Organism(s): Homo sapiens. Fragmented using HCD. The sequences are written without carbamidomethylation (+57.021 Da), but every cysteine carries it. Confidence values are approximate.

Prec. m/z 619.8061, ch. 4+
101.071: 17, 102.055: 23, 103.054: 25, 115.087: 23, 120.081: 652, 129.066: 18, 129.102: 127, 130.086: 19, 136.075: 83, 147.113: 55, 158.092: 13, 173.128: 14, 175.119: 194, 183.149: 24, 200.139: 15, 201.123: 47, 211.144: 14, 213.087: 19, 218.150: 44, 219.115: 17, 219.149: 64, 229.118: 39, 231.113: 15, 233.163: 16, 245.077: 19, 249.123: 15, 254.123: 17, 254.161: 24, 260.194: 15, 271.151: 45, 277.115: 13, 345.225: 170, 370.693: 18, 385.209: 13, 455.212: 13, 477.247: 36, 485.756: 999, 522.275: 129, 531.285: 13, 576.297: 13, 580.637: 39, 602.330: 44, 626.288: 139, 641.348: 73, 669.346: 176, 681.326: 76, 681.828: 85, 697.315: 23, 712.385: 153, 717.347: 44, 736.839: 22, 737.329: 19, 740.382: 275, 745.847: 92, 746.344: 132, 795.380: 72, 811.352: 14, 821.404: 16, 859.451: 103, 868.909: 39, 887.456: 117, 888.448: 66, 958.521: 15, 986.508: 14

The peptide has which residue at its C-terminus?
R, that is, arginine.

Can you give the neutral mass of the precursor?
2475.195 Da, calculated as (m/z − 1.00728) × 4.

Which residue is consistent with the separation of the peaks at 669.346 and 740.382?
A residue mass of 71.037, that of alanine (A), matches the observed gap of 71.036.

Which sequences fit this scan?
RNPPGFAFVEFEDPRDAADAVR (0.99)

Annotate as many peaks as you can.
102.06 imm(E); 120.08 imm(F); 158.09 y1-NH3; 175.12 y1; 201.12 internal-VE-CO; 213.09 internal-DP; 219.12 internal-FA; 229.12 internal-VE; 245.08 internal-ED; 249.12 internal-EF-CO; 254.12 b2-NH3; 254.16 internal-PR; 271.15 b2; 277.12 internal-EF; 345.23 y3; 370.69 b7++; 477.25 y9-NH3++; 485.76 y9++; 522.28 b5; 531.29 y5; 602.33 y6; 626.29 internal-PRDAAD; 641.35 a6; 669.35 b6; 681.33 y12++; 681.83 y12++ isotope; 712.39 a7; 717.35 y7; 736.84 y13-H2O++; 737.33 y13-NH3++; 740.38 b7; 745.85 y13++; 746.34 y13++ isotope; 795.38 y14++; 859.45 a8; 868.91 y15++; 887.46 b8; 958.52 a9; 986.51 b9

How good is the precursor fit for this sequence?
m/z calculated: 619.8056. Resulting error: +0.9 ppm.

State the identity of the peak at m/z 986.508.
The ion b9 gives the peak at m/z 986.508; it corresponds to the first 9 residues (RNPPGFAFV), charge 1+.